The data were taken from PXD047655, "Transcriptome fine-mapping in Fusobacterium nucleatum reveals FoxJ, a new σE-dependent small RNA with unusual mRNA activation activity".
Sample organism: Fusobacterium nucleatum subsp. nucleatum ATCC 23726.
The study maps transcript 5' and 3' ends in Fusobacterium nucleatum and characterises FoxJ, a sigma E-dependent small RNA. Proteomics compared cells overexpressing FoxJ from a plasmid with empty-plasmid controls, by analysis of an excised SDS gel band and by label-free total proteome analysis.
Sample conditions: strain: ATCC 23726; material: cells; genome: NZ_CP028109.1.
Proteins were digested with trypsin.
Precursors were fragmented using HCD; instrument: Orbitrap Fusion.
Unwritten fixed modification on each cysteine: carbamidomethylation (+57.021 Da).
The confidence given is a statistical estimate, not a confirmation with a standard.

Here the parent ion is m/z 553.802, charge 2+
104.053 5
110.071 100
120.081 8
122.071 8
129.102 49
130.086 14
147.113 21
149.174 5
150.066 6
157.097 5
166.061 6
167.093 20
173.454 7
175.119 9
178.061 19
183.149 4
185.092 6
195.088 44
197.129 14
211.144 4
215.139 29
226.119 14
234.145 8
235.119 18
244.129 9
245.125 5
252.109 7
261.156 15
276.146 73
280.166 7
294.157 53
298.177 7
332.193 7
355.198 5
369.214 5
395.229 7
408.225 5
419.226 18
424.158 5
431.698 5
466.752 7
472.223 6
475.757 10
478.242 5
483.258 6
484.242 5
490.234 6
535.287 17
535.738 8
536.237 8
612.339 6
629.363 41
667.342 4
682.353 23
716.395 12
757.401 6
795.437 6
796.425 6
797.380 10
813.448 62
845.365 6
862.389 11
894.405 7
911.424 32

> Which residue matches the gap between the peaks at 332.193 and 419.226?
The two peaks differ by 87.033; this matches serine (S), residue mass 87.032.

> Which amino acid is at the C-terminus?
Lysine [K].

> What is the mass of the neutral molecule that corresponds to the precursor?
Applying (m/z − 1.00728) × 2 yields 1105.589 Da.

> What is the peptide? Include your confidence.
GVHPSPLSANK - 99%

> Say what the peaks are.
110.071: Imm-H, 276.146: b_3-H2O, 813.448: y_8, 294.157: b_3, 129.102: a_2, 629.363: y_6, 147.113: y_1, 419.226: y_4, 235.119: internal-HP, 261.156: y_2, 130.086: y_1-NH3, 716.395: y_7, 475.757: y_9++, 244.129: y_2-NH3, 280.166: internal-SPL-H2O, 395.229: internal-PSPL, 466.752: y_9-H2O++, 298.177: internal-SPL, 332.193: y_3, 483.258: internal-PLSAN, 185.092: internal-PS, 796.425: y_8-NH3, 795.437: y_8-H2O, 757.401: b_8-H2O, 612.339: y_6-NH3, 478.242: b_5, 369.214: internal-PLSA, 157.097: b_2, 211.144: internal-PL, 183.149: internal-PL-CO

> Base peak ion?
The ion Imm-H accounts for m/z 110.071: the immonium ion of histidine.

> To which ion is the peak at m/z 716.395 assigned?
m/z 716.395 represents y_7, namely the last 7 residues (SPLSANK), charge 1+.

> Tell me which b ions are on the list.
b2, b3 and b5.

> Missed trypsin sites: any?
No site was missed.